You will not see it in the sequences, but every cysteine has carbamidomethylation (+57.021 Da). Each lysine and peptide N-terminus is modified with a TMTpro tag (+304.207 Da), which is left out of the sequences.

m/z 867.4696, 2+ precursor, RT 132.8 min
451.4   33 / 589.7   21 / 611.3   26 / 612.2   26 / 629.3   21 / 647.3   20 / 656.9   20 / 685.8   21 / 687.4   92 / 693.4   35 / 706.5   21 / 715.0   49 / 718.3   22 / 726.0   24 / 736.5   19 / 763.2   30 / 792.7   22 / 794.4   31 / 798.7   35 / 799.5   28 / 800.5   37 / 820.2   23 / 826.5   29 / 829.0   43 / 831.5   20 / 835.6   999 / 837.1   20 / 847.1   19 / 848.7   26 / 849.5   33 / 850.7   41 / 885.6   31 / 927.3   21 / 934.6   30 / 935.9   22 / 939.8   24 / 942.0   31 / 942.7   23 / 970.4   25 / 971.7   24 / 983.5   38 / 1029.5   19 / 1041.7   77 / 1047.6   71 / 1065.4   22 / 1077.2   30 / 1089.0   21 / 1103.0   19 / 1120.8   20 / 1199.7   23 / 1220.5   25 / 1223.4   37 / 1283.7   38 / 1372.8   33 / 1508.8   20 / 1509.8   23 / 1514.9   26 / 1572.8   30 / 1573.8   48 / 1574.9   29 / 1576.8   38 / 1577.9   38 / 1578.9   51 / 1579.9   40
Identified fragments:
693.4  y5
934.6  y8 +AAV
1047.6  y9 +L
1372.8  y12 +PLD
687.4  b4
800.5  b5 +L
942.7  b7 +AA
1041.7  b8 +V
1029.5  y9-H2O
1199.7  a9
Peptide: GPLDLAAVWM[Oxidation]QGR, probability 90%
Elemental formula: C71[13C]7H125N19[15N]2O21S; Error: -0.5 ppm; Matched intensity: 15%; Source protein: RecQ-mediated genome instability protein 2 (RMI2, Q96E14); Species: Homo sapiens

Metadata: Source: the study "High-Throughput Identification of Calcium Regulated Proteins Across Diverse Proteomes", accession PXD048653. The analysed material came from Homo sapiens. Sample conditions: strain: HEK293T; material: cell lysate, soluble fraction after heating; treatment: thermal gradient 42-62 °C (PISA); fraction: 3. The protease used was trypsin. Instrument used: Orbitrap Eclipse. Fragmentation used: CID. Fragment tolerance: 0.5 m/z.